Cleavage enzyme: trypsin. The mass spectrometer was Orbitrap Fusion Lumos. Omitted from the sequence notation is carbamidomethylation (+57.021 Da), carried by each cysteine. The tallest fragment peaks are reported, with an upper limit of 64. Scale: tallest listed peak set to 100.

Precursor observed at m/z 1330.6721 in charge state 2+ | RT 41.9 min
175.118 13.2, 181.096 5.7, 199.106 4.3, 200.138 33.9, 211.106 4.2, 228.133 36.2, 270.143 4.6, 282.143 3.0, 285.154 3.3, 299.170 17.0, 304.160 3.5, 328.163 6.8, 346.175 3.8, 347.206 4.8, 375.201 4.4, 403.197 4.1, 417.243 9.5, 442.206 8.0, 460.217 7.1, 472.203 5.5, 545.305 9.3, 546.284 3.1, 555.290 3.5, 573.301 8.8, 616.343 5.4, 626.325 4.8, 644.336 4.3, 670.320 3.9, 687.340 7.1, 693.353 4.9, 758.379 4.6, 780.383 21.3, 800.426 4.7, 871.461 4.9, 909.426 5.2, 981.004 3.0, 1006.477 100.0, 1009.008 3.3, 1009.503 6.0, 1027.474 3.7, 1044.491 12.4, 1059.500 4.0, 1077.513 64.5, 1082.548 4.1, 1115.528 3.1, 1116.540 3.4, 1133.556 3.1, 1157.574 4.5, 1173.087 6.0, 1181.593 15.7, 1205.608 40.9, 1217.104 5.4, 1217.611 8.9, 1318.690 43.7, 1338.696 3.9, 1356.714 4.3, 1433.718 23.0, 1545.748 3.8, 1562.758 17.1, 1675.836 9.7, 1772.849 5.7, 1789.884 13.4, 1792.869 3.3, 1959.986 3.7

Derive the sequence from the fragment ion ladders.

Charge 2+ and m/z 1330.6721 put the neutral mass of the precursor at 2659.330 Da.

With water plus a proton (19.018) as the starting point, the y ladder from the C-terminus reads:
y1 175.118: +156.100 = R
y2 304.160: +129.042 = E
y3 417.243: +113.083 = L/I
y4 546.284: +129.041 = E
y5 693.353: +147.069 = F
y6 780.383: +87.030 = S
y7 909.426: +129.043 = E
y8 1006.477: +97.051 = P
y9 1077.513: +71.036 = A
y10 1205.608: +128.095 = K
y11 1318.690: +113.082 = L/I
y12 1433.718: +115.028 = D
y13 1562.758: +129.040 = E
y14 1675.836: +113.078 = L/I
y15 1789.884: +114.048 = N
y17 1959.986: +170.102 = a gap, perhaps A + V, or G + L/I
From: last y ion; to: whole peptide (MH+); difference: 700.35 = a stretch of undetermined residues

The b-ion series, read from the N-terminus, with a start of 1.007 (one proton):
b2 228.133: +227.126 = a gap, perhaps A + R, or L/I + N, or Q + V
b3 299.170: +71.037 = A
b ion 644.336: +345.166 = a stretch of undetermined residues
b ion 758.379: +114.043 = tentatively N, or G + G
b ion 871.461: +113.082 = L/I

Given the precursor mass, the b ion at 644.336 and the y ion at 1959.986 break bonds that are 57.02 apart: G
Given the precursor mass, the b ion at 758.379 and the y ion at 1959.986 break bonds that are 57.02 apart: G

So far the sequence reads {227.126}A{345.166}GGLNLEDLKAPESFELER, with masses in place of the unread parts. L = Leu or Ile.

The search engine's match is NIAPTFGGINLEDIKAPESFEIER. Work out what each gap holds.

227.126 = NI (calculated 227.127)
345.166 = PTF (calculated 345.169)
Calculated mass 2659.349 Da; observed 2659.330 Da.

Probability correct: 0.99
Peak assignments:
175.118 y1
181.096 int PT-H2O
199.106 int PT
200.138 a2
211.106 b2-NH3
228.133 b2
270.143 int APT
282.143 b3-NH3
285.154 int GIN
299.170 b3
304.160 y2
328.163 int PTF-H2O
346.175 int PTF
375.201 int FGGI
403.197 int PTFG
417.243 y3
460.217 int PTFGG
472.203 int NLED
546.284 y4
573.301 int PTFGGI
616.343 a6
626.325 b6-H2O
644.336 b6
693.353 y5
758.379 b8
780.383 y6
871.461 b9
909.426 y7
1006.477 y8
1009.008 y18++
1009.503 y18++ isotope
1059.500 y9-H2O
1077.513 y9
1082.548 y19++
1173.087 y21-NH3++
1181.593 y21++
1205.608 y10
1217.104 y22++
1217.611 y22++ isotope
1318.690 y11
1433.718 y12
1562.758 y13
1675.836 y14
1772.849 y15-NH3
1789.884 y15
1959.986 y17